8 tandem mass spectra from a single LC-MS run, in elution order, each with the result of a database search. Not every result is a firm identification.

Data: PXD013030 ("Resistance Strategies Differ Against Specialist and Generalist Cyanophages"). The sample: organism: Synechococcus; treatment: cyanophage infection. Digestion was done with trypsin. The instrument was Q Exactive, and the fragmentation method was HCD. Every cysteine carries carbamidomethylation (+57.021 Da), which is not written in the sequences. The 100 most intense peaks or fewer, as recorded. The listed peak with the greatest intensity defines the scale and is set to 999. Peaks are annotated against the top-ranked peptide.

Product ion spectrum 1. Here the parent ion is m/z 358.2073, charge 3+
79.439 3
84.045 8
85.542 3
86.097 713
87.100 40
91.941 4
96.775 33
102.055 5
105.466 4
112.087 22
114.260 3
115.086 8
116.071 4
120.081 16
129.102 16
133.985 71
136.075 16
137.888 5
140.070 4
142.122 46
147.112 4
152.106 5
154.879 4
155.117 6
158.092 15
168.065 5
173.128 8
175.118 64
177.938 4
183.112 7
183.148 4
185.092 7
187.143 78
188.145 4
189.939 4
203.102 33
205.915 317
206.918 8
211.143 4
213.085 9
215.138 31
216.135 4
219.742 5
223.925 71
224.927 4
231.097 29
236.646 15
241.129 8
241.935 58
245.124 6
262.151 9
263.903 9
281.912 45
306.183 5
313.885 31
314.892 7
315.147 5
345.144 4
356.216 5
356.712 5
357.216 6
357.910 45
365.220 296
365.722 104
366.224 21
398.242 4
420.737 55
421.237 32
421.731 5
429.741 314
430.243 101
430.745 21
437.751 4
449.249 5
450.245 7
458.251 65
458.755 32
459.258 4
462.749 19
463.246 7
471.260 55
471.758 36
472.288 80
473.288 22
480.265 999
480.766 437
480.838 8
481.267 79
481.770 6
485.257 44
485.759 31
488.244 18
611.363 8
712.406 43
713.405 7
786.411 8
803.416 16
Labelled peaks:
- 175.118: y1
- 262.151: y2
- 472.288: y4
- 236.646: y4++
- 365.220: y6++
- 429.741: y7++
- 480.265: y8++
- 215.138: b2
- 158.092: y1-NH3
- 245.124: y2-NH3
- 611.363: y5-NH3
- 306.183: y5-NH3++
- 712.406: y6-NH3
- 356.216: y6-H2O++
- 420.737: y7-H2O++
- 471.260: y8-H2O++
- 187.143: a2
- 183.148: int PL-CO
- 203.102: int TE-CO
- 211.143: int PL
- 213.085: int TE-H2O
- 231.097: int TE
- 488.244: int TETR
- 84.045: Imm-E-H2O
- 86.097: Imm-L/I
- 102.055: Imm-E
- 112.087: Imm-R-NH3
- 87.100: Imm-L/I isotope
- 188.145: a2 isotope
- 365.722: y6++ isotope
- 366.224: y6++ 2nd isotope
- 421.237: y7-H2O++ isotope
- 430.243: y7++ isotope
- 430.745: y7++ 2nd isotope
- 471.758: y8-H2O++ isotope
- 473.288: y4 isotope
- 480.766: y8++ isotope
- 481.267: y8++ 2nd isotope
- 481.770: y8++ 3rd isotope
- 713.405: y6-NH3 isotope
Best match: ITETRPLSR
Confidence: good
Alternatives: none close
Observed mass: 1071.600 Da
Residues whose order the peaks leave open: T4-R5, P6-L7

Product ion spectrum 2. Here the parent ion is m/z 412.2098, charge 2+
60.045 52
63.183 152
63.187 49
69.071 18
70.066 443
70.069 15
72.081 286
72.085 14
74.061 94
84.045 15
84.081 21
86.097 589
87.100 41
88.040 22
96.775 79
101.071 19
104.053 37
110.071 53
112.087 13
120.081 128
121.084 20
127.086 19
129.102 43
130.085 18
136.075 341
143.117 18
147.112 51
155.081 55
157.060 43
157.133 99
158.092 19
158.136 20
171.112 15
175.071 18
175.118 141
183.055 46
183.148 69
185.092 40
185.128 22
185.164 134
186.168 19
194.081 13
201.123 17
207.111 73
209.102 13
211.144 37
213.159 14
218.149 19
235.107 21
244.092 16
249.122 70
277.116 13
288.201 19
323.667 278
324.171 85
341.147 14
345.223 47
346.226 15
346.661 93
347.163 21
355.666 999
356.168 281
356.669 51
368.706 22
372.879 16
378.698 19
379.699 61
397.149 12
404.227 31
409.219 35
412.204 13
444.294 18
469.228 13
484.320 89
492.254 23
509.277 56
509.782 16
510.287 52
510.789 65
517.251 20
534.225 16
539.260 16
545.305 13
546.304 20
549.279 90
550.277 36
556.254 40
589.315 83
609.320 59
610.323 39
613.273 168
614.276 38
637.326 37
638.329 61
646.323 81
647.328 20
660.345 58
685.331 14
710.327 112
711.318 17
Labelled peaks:
- 175.118: y1
- 556.254: y4
- 613.273: y5
- 710.327: y6
- 355.666: y6++
- 211.144: b2
- 158.092: y1-NH3
- 492.254: y4-CH4SO
- 549.279: y5-CH4SO
- 323.667: y6-CH4SO++
- 346.661: y6-H2O++
- 183.148: a2
- 127.086: int PG-CO
- 155.081: int PG
- 207.111: int SF-CO
- 235.107: int SF
- 60.045: Imm-S
- 70.066: Imm-P
- 86.097: Imm-L/I
- 104.053: Imm-M
- 112.087: Imm-R-NH3
- 120.081: Imm-F
- 87.100: Imm-L/I isotope
- 121.084: Imm-F isotope
- 324.171: y6-CH4SO++ isotope
- 347.163: y6-H2O++ isotope
- 356.168: y6++ isotope
- 356.669: y6++ 2nd isotope
- 614.276: y5 isotope
Best match: IPGSFM(+15.99)R
Confidence: fair
Alternatives: none close
Observed mass: 822.405 Da

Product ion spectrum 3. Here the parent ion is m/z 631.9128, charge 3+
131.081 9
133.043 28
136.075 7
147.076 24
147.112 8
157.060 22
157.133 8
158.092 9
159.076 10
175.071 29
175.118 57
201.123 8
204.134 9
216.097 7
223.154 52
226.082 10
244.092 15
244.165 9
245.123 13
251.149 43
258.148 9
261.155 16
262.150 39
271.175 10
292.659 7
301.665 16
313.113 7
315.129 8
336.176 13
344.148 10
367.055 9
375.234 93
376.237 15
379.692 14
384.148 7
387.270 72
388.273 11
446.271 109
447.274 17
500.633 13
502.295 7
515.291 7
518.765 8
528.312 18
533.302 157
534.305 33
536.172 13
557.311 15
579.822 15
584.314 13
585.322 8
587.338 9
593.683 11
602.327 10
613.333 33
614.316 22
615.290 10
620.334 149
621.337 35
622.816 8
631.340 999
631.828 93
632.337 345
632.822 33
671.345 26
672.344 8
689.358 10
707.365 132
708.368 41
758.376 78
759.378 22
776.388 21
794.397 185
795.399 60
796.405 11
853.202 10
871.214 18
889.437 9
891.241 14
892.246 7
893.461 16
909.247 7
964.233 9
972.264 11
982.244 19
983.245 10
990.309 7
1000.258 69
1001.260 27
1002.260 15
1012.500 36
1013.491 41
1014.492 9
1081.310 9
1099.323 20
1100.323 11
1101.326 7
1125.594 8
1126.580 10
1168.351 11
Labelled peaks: none made
Best match: not identified
Observed mass: 1892.717 Da

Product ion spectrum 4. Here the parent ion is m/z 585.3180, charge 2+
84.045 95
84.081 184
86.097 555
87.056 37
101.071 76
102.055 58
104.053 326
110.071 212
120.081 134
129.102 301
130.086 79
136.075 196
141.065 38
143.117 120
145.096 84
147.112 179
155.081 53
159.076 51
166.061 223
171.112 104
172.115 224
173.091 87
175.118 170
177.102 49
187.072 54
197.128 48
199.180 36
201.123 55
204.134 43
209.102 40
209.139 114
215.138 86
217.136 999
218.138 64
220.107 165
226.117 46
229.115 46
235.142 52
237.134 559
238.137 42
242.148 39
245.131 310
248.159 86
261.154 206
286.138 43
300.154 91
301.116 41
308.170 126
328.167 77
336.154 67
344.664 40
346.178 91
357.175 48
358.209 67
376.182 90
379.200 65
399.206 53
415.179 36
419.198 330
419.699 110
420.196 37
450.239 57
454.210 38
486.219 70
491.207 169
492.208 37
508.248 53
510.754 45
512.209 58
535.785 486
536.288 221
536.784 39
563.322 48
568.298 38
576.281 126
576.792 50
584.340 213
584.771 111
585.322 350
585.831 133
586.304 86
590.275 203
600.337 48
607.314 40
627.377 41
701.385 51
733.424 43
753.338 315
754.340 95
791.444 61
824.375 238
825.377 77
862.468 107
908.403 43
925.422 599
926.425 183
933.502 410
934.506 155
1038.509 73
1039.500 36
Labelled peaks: none made
Best match: none found
Observed mass: 1168.621 Da

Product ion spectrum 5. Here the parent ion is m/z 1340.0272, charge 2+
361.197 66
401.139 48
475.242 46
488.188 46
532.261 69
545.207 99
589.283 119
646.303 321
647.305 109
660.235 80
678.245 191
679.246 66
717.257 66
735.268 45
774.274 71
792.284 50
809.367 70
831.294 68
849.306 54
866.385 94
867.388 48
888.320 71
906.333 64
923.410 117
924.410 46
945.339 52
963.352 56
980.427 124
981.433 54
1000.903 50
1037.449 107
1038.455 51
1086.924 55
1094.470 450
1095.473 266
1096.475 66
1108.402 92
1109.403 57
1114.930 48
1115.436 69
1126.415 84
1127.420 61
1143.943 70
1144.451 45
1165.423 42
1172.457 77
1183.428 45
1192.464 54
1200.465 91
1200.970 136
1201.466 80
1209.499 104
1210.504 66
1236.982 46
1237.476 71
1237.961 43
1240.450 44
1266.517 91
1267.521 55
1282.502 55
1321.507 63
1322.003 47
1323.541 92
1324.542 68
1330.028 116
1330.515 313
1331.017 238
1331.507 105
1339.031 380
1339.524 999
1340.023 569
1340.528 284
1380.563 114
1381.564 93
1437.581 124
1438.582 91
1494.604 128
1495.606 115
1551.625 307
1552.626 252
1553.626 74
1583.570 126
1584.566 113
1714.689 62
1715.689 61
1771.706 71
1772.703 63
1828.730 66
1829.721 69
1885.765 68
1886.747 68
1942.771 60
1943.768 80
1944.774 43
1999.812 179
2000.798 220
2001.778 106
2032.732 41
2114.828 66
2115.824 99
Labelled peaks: none made
Best match: unidentified
Observed mass: 2678.040 Da

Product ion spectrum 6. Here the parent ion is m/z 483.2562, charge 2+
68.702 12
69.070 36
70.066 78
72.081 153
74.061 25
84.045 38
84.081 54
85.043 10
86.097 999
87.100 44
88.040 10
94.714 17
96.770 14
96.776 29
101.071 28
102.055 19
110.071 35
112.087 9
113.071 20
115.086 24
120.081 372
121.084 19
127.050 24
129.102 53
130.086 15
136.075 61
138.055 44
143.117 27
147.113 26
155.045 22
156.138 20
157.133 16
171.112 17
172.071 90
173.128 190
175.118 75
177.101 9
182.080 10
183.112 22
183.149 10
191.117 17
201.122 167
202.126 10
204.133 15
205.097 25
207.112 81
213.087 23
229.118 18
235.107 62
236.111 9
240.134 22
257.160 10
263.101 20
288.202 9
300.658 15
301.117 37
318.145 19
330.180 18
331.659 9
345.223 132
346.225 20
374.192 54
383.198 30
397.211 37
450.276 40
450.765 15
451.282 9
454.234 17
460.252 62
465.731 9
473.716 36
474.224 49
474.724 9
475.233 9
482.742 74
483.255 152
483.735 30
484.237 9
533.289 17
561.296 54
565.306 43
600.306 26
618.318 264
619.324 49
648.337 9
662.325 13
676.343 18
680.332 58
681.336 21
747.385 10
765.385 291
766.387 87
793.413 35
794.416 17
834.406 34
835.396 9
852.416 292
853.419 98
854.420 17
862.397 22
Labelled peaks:
- 175.118: y1
- 288.202: y2
- 345.223: y3
- 460.252: y4
- 561.296: y5
- 618.318: y6
- 765.385: y7
- 383.198: y7++
- 852.416: y8
- 201.122: b2
- 600.306: y6-H2O
- 300.658: y6-H2O++
- 374.192: y7-H2O++
- 834.406: y8-H2O
- 835.396: y8-NH3
- 183.112: b2-H2O
- 330.180: b3-H2O
- 173.128: a2
- 483.255: precursor++
- 143.117: int GL-CO
- 171.112: int GL
- 177.101: int FG-CO
- 205.097: int FG
- 207.112: int SF-CO
- 235.107: int SF
- 74.061: Imm-T
- 86.097: Imm-L/I
- 88.040: Imm-D
- 112.087: Imm-R-NH3
- 120.081: Imm-F
- 87.100: Imm-L/I isotope
- 121.084: Imm-F isotope
- 202.126: b2 isotope
- 236.111: int SF isotope
- 346.225: y3 isotope
- 619.324: y6 isotope
- 766.387: y7 isotope
- 853.419: y8 isotope
- 854.420: y8 2nd isotope
Best match: ISFGTDGLR
Confidence: firm
Alternatives: none close
Observed mass: 964.498 Da
Residues whose order the peaks leave open: none

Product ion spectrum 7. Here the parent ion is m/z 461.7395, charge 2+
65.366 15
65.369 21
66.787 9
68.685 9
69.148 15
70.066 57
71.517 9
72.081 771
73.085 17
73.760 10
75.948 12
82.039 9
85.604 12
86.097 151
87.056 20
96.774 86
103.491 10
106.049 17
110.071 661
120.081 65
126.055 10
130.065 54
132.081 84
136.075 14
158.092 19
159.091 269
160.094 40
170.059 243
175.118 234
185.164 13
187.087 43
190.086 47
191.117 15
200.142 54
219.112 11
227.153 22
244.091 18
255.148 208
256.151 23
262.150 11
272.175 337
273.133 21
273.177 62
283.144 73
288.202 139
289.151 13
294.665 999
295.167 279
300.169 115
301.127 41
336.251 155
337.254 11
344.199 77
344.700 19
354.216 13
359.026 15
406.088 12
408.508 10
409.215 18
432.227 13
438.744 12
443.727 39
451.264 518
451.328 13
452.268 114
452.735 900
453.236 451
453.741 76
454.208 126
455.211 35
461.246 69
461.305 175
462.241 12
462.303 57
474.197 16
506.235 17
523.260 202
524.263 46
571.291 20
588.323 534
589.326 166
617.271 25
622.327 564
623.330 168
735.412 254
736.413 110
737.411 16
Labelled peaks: none made
Best match: unidentified
Observed mass: 921.464 Da

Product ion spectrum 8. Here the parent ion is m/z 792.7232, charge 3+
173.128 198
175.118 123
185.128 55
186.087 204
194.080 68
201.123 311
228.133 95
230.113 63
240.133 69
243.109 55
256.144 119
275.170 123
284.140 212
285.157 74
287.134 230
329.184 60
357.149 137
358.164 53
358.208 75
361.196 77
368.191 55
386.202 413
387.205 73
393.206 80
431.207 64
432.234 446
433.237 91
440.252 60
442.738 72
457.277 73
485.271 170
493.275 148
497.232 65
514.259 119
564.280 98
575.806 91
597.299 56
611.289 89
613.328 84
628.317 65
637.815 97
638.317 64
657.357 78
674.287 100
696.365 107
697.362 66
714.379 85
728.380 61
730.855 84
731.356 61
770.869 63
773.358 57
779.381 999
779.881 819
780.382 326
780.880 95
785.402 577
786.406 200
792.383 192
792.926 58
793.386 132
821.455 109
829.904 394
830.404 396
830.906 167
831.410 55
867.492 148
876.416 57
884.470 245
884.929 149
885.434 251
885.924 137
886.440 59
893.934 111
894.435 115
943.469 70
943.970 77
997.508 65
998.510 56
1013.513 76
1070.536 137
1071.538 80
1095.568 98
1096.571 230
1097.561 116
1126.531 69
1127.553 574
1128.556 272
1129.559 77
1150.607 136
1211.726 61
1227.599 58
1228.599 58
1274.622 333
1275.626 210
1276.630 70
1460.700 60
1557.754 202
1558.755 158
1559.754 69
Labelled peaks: none made
Best match: unassigned
Observed mass: 2375.148 Da